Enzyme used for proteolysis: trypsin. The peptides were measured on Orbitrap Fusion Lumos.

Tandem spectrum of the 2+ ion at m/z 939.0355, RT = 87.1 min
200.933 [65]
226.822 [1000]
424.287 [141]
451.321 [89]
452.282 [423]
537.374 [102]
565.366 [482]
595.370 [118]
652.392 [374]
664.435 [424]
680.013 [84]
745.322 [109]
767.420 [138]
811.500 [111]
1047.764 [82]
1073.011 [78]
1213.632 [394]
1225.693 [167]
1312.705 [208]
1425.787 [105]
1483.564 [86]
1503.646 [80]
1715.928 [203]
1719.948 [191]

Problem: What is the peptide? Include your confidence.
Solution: (+304.21)-FIVFEGLDGSGK(+304.21)
Est. probability: 90%
Other possibilities: (+304.21)-FLVFEGLDGSGK(+304.21) - 5%

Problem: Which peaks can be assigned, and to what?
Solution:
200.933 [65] unassigned
226.822 [1000] unassigned
424.287 [141] a1
451.321 [89] y1
452.282 [423] b1
537.374 [102] a2
565.366 [482] b2
595.370 [118] y3
652.392 [374] y4
664.435 [424] b3
680.013 [84] unassigned
745.322 [109] unassigned
767.420 [138] y5
811.500 [111] b4
1047.764 [82] unassigned
1073.011 [78] unassigned
1213.632 [394] y9
1225.693 [167] unassigned
1312.705 [208] y10
1425.787 [105] y11
1483.564 [86] unassigned
1503.646 [80] unassigned
1715.928 [203] unassigned
1719.948 [191] unassigned